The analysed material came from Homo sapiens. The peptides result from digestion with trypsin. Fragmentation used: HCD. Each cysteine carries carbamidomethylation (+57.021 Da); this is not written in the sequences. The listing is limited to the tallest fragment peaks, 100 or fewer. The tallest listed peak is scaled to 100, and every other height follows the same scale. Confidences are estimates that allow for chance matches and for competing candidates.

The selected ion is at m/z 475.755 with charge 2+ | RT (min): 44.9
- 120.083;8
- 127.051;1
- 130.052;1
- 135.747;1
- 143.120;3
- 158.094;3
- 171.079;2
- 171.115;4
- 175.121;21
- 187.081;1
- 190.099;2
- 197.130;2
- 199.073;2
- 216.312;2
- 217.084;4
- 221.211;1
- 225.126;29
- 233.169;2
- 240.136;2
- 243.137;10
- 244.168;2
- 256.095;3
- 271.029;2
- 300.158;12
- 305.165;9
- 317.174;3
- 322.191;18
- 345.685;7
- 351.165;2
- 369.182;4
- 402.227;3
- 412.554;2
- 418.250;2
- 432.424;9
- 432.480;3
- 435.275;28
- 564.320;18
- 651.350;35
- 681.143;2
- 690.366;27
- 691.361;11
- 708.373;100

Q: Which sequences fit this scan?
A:
1. (ac)-SLGSELFR - 0.99

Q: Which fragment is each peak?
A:
Imm-F	120.083
b1	130.052
int LG-CO	143.120
y1-NH3	158.094
int LG	171.115
y1	175.121
int SE-H2O	199.073
int SE	217.084
b2-H2O	225.126
b2	243.137
b3	300.158
y2-NH3	305.165
y5-H2O++	317.174
y2	322.191
y6-H2O++	345.685
b4-H2O	369.182
y7-H2O++	402.227
y3-NH3	418.250
y3	435.275
y4	564.320
y5	651.350
y6-H2O	690.366
y6	708.373

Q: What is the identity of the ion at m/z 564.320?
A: m/z: 564.320 | Ion: y4 | Description: the last 4 residues (ELFR), charge 1+

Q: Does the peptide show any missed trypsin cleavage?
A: Count: 0.